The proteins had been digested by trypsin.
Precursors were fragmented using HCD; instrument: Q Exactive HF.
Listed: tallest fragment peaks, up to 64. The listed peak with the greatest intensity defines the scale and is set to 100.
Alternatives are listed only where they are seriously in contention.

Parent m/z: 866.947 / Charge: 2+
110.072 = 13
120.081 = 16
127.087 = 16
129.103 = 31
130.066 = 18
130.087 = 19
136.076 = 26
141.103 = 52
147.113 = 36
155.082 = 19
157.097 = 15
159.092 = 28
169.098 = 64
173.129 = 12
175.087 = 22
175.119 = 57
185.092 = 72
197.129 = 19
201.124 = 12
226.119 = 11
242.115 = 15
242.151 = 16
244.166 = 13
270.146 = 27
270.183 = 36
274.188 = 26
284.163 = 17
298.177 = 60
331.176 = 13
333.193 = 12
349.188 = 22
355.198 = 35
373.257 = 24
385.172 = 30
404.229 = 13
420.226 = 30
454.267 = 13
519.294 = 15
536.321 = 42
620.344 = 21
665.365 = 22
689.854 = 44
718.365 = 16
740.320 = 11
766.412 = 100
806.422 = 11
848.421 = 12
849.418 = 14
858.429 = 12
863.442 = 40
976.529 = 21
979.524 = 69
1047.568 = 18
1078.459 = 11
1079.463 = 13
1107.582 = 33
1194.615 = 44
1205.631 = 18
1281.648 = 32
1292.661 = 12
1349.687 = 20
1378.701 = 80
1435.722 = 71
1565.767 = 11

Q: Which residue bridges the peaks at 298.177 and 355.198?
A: The gap is 57.021, which matches glycine (G), residue mass 57.021.

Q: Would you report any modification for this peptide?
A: Yes, as follows: acetylation on the N-terminus.

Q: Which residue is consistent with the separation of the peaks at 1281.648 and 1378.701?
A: The gap amounts to 97.053; the matching residue is proline (P) at residue mass 97.053.

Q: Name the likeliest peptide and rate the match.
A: (ac)-AALGPSSQNVTEYVVR (confident, 99%)

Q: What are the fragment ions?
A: 766.412 y6, 1378.701 y12, 185.092 b2, 1435.722 y13, 979.524 y8, 298.177 b3, 175.119 y1, 689.854 y12 2+, 1194.615 y10, 536.321 y4, 270.183 a3, 355.198 b4, 1107.582 y9, 1281.648 y11, 274.188 y2, 136.076 Imm-Y, 373.257 y3, 665.365 y5, 155.082 internal GP, 718.365 y13 2+, 242.151 internal ALG, 127.087 internal GP-CO, 519.294 y4-NH3, 242.115 internal GPS, 157.097 a2, 201.124 internal VT, 858.429 prec-NH3 2+, 173.129 internal VT-CO

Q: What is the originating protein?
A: General transcription factor IIF subunit 1 (GTF2F1, P35269), residues 2 to 17.

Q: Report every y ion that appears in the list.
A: y1, y2, y3, y4, y5, y6, y8, y9, y10, y11, y12 and y13.

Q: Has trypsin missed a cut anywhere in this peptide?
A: Missed cleavages: none.